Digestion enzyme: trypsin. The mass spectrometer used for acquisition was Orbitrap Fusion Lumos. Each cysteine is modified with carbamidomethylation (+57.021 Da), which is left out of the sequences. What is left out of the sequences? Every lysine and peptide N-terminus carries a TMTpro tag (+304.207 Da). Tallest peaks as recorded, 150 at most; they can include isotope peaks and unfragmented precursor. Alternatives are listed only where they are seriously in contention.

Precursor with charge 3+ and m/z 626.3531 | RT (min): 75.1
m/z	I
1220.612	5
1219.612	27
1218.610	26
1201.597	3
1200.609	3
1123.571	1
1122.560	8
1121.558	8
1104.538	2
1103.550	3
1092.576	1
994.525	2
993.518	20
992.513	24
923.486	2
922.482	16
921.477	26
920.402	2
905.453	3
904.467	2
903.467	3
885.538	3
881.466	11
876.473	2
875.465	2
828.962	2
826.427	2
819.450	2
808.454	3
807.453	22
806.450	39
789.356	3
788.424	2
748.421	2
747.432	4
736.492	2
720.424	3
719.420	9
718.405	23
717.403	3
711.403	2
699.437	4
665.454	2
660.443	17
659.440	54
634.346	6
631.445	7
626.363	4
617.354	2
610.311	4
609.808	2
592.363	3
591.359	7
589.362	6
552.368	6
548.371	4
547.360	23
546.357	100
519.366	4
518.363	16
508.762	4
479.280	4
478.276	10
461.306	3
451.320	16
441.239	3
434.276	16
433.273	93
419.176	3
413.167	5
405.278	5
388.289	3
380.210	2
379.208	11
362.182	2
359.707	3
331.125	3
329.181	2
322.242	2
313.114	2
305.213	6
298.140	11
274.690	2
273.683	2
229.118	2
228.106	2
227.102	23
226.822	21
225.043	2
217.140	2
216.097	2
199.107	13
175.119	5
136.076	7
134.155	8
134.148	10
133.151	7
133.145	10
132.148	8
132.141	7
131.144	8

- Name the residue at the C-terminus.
  R, arginine.

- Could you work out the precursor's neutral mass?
  Take the m/z, subtract 1.00728, multiply what remains by 3, and you get 1876.037 Da.

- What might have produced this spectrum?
  1. QILPEAS[Formyl]SQIVGFR 85%

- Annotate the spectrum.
  131.144 -> reporter ion | 132.141 -> reporter ion | 132.148 -> reporter ion | 133.145 -> reporter ion | 133.151 -> reporter ion | 134.148 -> reporter ion | 134.155 -> reporter ion | 175.119 -> y1 | 199.107 -> internal-PE-28 | 216.097 -> internal-SQ | 227.102 -> internal-PE | 228.106 -> internal-PE isotope | 298.140 -> internal-PEA | 305.213 -> cleaved tag | 313.114 -> internal-S[Formyl]SQ-18 | 329.181 -> internal-SQI | 331.125 -> internal-S[Formyl]SQ | 362.182 -> y3-17 | 379.208 -> y3 | 380.210 -> y3 isotope | 405.278 -> a1 | 413.167 -> internal-PEAS[Formyl] | 433.273 -> b1 | 434.276 -> b1 isotope | 478.276 -> y4 | 479.280 -> y4 isotope | 518.363 -> a2 | 519.366 -> a2 isotope | 546.357 -> b2 | 547.360 -> b2 isotope | 591.359 -> y5 | 592.363 -> y5 isotope | 609.808 -> y11^2+ | 631.445 -> a3 | 659.440 -> b3 | 660.443 -> b3 isotope | 719.420 -> y6 | 720.424 -> y6 isotope | 806.450 -> y7 | 807.453 -> y7 isotope | 808.454 -> y7 2nd isotope | 885.538 -> b5 | 903.467 -> y8-18 | 904.467 -> y8-18 isotope | 921.477 -> y8 | 922.482 -> y8 isotope | 923.486 -> y8 2nd isotope | 992.513 -> y9 | 993.518 -> y9 isotope | 994.525 -> y9 2nd isotope | 1103.550 -> y10-18 | 1104.538 -> y10-17 | 1121.558 -> y10 | 1122.560 -> y10 isotope | 1123.571 -> y10 2nd isotope | 1200.609 -> y11-18 | 1218.610 -> y11 | 1219.612 -> y11 isotope | 1220.612 -> y11 2nd isotope